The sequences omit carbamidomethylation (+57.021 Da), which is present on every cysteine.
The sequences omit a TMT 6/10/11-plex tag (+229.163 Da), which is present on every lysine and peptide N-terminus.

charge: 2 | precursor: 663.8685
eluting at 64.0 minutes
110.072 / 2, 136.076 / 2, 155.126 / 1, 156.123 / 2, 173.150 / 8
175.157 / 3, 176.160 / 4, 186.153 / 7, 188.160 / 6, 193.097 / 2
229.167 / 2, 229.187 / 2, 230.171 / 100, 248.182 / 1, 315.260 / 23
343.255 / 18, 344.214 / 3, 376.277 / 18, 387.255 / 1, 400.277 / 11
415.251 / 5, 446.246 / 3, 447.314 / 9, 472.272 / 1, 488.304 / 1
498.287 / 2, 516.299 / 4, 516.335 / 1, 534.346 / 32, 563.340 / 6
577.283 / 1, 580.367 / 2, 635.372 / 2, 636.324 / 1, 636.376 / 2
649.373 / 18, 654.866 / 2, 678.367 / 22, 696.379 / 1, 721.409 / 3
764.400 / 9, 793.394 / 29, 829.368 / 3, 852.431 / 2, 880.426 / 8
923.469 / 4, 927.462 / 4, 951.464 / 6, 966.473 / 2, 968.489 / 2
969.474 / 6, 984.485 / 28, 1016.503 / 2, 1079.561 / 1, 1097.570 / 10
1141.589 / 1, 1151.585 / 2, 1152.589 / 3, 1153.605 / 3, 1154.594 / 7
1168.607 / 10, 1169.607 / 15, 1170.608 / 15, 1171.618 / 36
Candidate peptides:
  IGYDDSAK (confidence 99%)
Calculated monoisotopic mass: 1325.7233 Da
Matched intensity: 65%
Bonds covered: 7 of 7
Neutral mass: 1325.722 Da
Stretches of unproven order: none
Ions assigned:
110.072 / 2 = ?, 136.076 / 2 = imm. Y, 155.126 / 1 = ?, 156.123 / 2 = ?, 173.150 / 8 = ?
175.157 / 3 = ?, 176.160 / 4 = ?, 186.153 / 7 = ?, 188.160 / 6 = ?, 193.097 / 2 = ?
229.167 / 2 = ?, 229.187 / 2 = ?, 230.171 / 100 = intact tag, 248.182 / 1 = ?, 315.260 / 23 = a1
343.255 / 18 = b1, 344.214 / 3 = ?, 376.277 / 18 = y1, 387.255 / 1 = ?, 400.277 / 11 = b2
415.251 / 5 = ?, 446.246 / 3 = ?, 447.314 / 9 = y2, 472.272 / 1 = ?, 488.304 / 1 = ?
498.287 / 2 = ?, 516.299 / 4 = ?, 516.335 / 1 = y3-H2O, 534.346 / 32 = y3, 563.340 / 6 = b3
577.283 / 1 = ?, 580.367 / 2 = ?, 635.372 / 2 = ?, 636.324 / 1 = ?, 636.376 / 2 = ?
649.373 / 18 = y4, 654.866 / 2 = parent-H2O²⁺, 678.367 / 22 = b4, 696.379 / 1 = ?, 721.409 / 3 = ?
764.400 / 9 = y5, 793.394 / 29 = b5, 829.368 / 3 = ?, 852.431 / 2 = a6, 880.426 / 8 = b6
923.469 / 4 = a7, 927.462 / 4 = y6, 951.464 / 6 = b7, 966.473 / 2 = y7-H2O, 968.489 / 2 = ?
969.474 / 6 = ?, 984.485 / 28 = y7, 1016.503 / 2 = ?, 1079.561 / 1 = ?, 1097.570 / 10 = ?
1141.589 / 1 = ?, 1151.585 / 2 = ?, 1152.589 / 3 = ?, 1153.605 / 3 = ?, 1154.594 / 7 = ?
1168.607 / 10 = ?, 1169.607 / 15 = ?, 1170.608 / 15 = ?, 1171.618 / 36 = ?

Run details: The biological material was derived from Saccharomyces cerevisiae. Sample details: strain: BY4743 (diploid); material: isolated nuclei. Proteolytic enzyme: trypsin. MS/MS acquired on Q Exactive.